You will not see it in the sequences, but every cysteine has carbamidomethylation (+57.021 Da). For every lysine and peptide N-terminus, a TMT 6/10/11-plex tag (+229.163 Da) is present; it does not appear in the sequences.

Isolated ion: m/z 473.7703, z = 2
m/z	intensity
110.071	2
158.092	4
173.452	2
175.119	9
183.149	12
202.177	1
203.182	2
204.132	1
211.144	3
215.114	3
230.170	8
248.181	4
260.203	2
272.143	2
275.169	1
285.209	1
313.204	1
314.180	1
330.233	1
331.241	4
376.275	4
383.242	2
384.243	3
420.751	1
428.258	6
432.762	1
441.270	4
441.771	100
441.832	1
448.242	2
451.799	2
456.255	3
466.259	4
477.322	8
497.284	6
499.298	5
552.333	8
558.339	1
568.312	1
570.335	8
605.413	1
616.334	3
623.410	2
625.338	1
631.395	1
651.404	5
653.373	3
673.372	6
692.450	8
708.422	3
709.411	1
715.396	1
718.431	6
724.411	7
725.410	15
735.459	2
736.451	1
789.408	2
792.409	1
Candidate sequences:
* M(+15.99)APAVGR, probability 90%
Mods: oxidation on M1
Elemental formula: C37[13C]4H72N11[15N]O11S
Theoretical neutral mass: 945.5269 Da
Intensity explained: 53%
Ion assignments: prec-CH4SO²⁺ = 441.771, y(1) = 175.119, y(6) = 570.335, cleaved tag = 230.170, b(4)-CH4SO = 552.333, y(5) = 499.298, b(5)-CH4SO = 651.404, y(1)-NH3 = 158.092, b(6)-CH4SO = 708.422, b(2)-CH4SO = 384.243, y(2)-NH3 = 215.114, b(4) = 616.334, b(2) = 448.242, y(3)-NH3 = 314.180, b(5) = 715.396

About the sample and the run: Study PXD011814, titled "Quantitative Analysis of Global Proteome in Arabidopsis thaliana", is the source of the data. The sample was prepared from Arabidopsis thaliana. Sample details: material: seedling. The digestion used trypsin. The peptide ions were fragmented by HCD; the mass spectrometer was Q Exactive.